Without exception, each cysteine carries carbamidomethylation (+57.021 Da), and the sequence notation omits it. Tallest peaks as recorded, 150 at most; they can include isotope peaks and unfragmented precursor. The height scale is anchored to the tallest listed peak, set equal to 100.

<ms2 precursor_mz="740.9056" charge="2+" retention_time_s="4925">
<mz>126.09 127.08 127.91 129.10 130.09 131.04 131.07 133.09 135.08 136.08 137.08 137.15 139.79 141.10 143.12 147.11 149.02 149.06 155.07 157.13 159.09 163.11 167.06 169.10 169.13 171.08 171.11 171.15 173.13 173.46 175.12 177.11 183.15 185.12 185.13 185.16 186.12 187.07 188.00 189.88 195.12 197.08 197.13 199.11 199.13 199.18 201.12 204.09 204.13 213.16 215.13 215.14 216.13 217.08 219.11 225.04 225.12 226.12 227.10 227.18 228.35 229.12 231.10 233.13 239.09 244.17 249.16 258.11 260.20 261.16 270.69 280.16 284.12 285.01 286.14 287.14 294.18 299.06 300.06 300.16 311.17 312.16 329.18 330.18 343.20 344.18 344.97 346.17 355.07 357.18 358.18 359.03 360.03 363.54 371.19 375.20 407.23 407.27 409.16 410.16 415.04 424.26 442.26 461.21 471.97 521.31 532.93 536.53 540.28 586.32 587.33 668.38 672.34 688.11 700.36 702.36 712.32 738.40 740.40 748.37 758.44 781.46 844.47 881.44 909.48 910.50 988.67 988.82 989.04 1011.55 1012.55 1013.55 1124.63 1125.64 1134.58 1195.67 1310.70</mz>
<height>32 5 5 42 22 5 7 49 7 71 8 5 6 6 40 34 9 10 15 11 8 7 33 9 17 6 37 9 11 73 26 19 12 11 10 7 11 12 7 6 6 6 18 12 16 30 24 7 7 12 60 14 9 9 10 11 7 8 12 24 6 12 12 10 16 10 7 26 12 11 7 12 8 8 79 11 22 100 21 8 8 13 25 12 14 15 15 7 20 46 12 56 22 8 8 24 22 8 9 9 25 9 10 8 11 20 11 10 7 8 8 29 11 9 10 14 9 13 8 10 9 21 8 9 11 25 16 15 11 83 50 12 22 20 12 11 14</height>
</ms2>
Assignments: 147.11: y1 | 294.18: y2 | 407.27: y3 | 521.31: y4 | 668.38: y5 | 781.46: y6 | 910.50: y7 | 1011.55: y8 | 1124.63: y9 | 1195.67: y10 | 1310.70: y11 | 171.11: b2 | 286.14: b3 | 357.18: b4 | 700.36: b7 | 129.10: y1-H2O | 130.09: y1-NH3 | 143.12: a2 | 329.18: a4 | 258.11: int ADA | 300.16: int DAI | 344.18: int ITE | 371.19: int ADAI | 375.20: int IFN | 287.14: b3 13C | 330.18: a4 13C | 1012.55: y8 13C | 1013.55: y8 13C2 | 1125.64: y9 13C
Match: VADAITEIFNLFK (prob. 0.99)
Formula: C70H109N15O20
Calculated monoisotopic mass: 1479.7973 Da
Mass error: -0.5 ppm
Matched intensity: 33%
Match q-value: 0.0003

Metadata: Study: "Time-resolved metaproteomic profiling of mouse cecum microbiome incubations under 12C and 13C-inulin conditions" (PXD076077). Proteins were proteolysed with trypsin. The peptide ions were fragmented by HCD; the mass spectrometer was Orbitrap Fusion.